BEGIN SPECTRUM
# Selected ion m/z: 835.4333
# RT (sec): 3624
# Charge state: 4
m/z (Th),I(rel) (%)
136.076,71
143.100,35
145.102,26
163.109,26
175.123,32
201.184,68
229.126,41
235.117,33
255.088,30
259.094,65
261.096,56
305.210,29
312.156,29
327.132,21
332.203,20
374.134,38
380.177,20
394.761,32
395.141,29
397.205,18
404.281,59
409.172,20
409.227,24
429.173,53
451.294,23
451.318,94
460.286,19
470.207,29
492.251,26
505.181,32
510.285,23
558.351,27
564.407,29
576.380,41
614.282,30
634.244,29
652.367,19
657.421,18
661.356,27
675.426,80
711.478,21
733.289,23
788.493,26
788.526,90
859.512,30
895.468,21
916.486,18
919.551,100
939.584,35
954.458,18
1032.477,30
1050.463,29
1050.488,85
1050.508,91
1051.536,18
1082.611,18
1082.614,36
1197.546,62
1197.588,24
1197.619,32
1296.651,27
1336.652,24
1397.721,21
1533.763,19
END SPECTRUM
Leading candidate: (+304.21)-VATVLMYLTDVTSGGETVFPNAEETPHR (prob. 90%)
Modified residues: an iTRAQ 8-plex tag on the N-terminus
Calculated monoisotopic mass: 3337.6807 Da
Intensity explained: 33%
Backbone bonds with an ion: 10 of 27
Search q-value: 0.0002
Source protein: procollagen-proline 4-dioxygenase (Ahy_B01g055784, A0A445AX25)
Position in protein: 156-183
Marked peaks: 136.08: imm. Y; 305.21: intact tag; 404.28: b1; 409.23: y3; 510.29: y4; 558.35: b3-H2O; 657.42: b4-H2O; 675.43: b4; 788.53: b5; 919.55: b6; 1032.48: y9-H2O; 1050.49: y9; 1082.61: b7; 1197.55: y10; 1296.65: y11

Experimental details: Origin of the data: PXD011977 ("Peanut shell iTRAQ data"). Sample origin: Arachis hypogaea. Recorded for this sample: run type: fraction series; material: shell; extract: high-pH reversed-phase peptide fraction; itraq channels: mixed treatment conditions. Digest: trypsin. MS/MS acquired on TripleTOF 5600.